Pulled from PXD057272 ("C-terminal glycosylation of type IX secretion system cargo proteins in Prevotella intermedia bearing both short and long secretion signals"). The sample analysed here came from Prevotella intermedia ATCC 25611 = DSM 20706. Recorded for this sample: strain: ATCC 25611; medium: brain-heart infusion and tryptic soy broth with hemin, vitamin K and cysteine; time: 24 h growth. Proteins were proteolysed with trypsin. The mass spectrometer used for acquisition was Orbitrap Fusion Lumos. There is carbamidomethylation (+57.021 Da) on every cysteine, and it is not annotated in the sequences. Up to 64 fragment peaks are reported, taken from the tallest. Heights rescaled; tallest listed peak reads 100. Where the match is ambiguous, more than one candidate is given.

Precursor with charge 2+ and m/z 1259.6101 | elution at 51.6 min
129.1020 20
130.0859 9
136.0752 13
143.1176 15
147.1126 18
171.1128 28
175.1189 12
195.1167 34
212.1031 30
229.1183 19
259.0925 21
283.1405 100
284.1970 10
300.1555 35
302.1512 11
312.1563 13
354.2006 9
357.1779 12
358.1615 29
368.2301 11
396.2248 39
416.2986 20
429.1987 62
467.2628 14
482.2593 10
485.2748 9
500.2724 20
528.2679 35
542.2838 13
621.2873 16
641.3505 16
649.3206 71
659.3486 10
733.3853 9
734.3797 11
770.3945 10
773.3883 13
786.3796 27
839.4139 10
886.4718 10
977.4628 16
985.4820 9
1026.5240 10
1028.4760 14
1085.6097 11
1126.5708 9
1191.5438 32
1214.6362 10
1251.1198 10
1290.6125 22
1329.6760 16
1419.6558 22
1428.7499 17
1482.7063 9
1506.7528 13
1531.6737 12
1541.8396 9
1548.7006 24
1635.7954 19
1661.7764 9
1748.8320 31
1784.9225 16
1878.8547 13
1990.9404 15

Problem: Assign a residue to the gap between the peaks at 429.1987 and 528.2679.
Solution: The gap is 99.0692, which matches valine (V), residue mass 99.0684.

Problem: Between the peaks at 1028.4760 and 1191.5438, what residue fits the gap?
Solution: A residue mass of 163.0633, that of tyrosine (Y), matches the observed gap of 163.0678.

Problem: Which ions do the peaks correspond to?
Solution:
| m/z | ion |
|---|---|
| 147.1126 | y1 |
| 649.3206 | y5 |
| 786.3796 | y6 |
| 1028.4760 | y8 |
| 1191.5438 | y9 |
| 1290.6125 | y10 |
| 1419.6558 | y11 |
| 1548.7006 | y12 |
| 1661.7764 | y13 |
| 1990.9404 | y16 |
| 171.1128 | b2 |
| 300.1555 | b3 |
| 429.1987 | b4 |
| 528.2679 | b5 |
| 641.3505 | b6 |
| 770.3945 | b7 |
| 129.1020 | y1-H2O |
| 130.0859 | y1-NH3 |
| 1531.6737 | y12-NH3 |
| 839.4139 | b8-H2O |
| 143.1176 | a2 |
| 500.2724 | a5 |
| 229.1183 | int VE |
| 259.0925 | int EE |
| 358.1615 | int VEE |
| 136.0752 | immonium Y |

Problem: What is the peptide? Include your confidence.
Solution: AVEEVLESIEEVYNQHPEFEK
Match probability: 0.90